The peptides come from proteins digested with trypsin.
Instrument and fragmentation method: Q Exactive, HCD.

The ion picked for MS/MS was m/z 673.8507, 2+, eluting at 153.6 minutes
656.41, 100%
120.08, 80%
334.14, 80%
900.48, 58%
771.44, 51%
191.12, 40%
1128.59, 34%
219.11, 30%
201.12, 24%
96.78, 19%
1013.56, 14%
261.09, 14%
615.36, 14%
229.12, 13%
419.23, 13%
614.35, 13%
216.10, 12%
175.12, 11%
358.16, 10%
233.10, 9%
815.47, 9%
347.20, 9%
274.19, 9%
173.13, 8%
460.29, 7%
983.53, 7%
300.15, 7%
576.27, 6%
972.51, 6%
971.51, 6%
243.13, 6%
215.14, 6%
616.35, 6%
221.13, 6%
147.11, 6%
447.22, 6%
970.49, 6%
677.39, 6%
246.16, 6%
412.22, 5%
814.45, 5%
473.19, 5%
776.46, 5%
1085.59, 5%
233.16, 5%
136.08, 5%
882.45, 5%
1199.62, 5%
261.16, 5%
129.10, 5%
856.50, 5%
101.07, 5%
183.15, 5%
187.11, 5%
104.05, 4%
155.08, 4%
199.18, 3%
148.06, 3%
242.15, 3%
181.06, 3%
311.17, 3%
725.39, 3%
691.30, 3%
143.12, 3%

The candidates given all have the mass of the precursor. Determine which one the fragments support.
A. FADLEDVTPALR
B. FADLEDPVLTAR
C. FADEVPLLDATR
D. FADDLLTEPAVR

B, namely FADLEDPVLTAR. Compare the matched b and y ions: 12 for A, 15 for B, 7 for C and 7 for D.

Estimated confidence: 0.99
Fragment matches: imm F 120.08; y1 175.12; a2 191.12; internal DL-28 201.12; internal LT 215.14; b2 219.11; internal DL 229.12; internal LE 243.13; y2 246.16; internal ADL 300.15; b3 334.14; y3 347.20; internal DLE 358.16; a4 419.23; b4 447.22; y4 460.29; internal DLED 473.19; b5 576.27; y6 656.41; b6 691.30; y7 771.44; y8 900.48; y9 1013.56; y10 1128.59; y11 1199.62